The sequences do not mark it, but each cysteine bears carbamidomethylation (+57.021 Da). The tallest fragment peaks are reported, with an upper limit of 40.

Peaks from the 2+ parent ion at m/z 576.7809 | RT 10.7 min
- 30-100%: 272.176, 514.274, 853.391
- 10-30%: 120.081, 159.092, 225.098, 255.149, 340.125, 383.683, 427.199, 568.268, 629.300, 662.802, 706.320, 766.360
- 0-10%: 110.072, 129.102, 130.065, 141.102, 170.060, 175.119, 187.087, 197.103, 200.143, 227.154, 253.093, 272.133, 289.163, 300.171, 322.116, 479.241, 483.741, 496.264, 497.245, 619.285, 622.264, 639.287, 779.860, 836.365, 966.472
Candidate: WISHDPQNR
Probability correct: 99%
Modified residues: none
Error: +0.0 ppm
Cleavages seen: 7 of 8
Protein match: Kelch-like protein 10 (KLHL10, Q6JEL2)
Observed mass: 1151.547 Da
Fragment ions: 175.119 y_1 +R, 289.163 y_2 +N, 514.274 y_4 +PQ, 629.300 y_5 +D, 766.360 y_6 +H, 383.683 y_6++, 853.391 y_7 +S, 427.199 y_7++, 966.472 y_8 +I, 483.741 y_8++, 300.171 b_2 +WI, 639.287 b_5 +SHD, 272.133 y_2-NH3, 496.264 y_4-H2O, 497.245 y_4-NH3, 836.365 y_7-NH3, 272.176 a_2, 568.268 precursor-NH3++, 197.103 int. SH-CO, 225.098 int. SH, 253.093 int. HD, 322.116 int. SHD-H2O, 340.125 int. SHD, 110.072 immonium H, 159.092 immonium W

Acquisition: The sample was obtained from Homo sapiens. The sample: material: ejaculated spermatozoa. Digested with trypsin. Fragment ions were generated by HCD.